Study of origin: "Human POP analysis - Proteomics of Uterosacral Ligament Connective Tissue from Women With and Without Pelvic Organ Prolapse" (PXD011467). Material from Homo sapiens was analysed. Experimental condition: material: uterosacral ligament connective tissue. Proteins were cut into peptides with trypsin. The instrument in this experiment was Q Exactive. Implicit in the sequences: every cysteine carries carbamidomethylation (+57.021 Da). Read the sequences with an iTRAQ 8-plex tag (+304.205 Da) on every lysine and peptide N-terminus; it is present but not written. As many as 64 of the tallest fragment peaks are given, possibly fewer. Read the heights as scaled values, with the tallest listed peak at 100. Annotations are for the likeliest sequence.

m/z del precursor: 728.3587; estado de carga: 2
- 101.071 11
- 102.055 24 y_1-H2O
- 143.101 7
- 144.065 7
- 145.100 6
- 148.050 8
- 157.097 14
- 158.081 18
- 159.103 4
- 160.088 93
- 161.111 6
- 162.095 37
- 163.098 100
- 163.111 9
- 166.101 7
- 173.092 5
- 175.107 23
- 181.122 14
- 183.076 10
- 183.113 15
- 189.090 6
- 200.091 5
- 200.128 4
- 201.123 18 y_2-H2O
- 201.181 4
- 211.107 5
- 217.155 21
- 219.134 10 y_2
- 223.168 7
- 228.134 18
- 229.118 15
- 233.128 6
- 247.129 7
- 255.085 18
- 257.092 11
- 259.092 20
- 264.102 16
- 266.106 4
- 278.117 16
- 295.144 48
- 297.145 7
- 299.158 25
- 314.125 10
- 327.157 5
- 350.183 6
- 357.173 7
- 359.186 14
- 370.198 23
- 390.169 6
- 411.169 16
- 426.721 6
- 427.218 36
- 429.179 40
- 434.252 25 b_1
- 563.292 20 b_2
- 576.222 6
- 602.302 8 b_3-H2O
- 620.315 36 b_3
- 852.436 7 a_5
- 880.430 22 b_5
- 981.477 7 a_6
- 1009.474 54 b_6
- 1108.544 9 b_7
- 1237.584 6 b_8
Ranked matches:
1) EEGPYEVEVT, very strong
PTMs: only the fixed ones; Error: -3.8 ppm; Matched intensity: 23%; Cleavages seen: 7 of 9; Species: Homo sapiens; Precursor neutral mass: 1454.703 Da; Peptide ends: one end was not made by the enzyme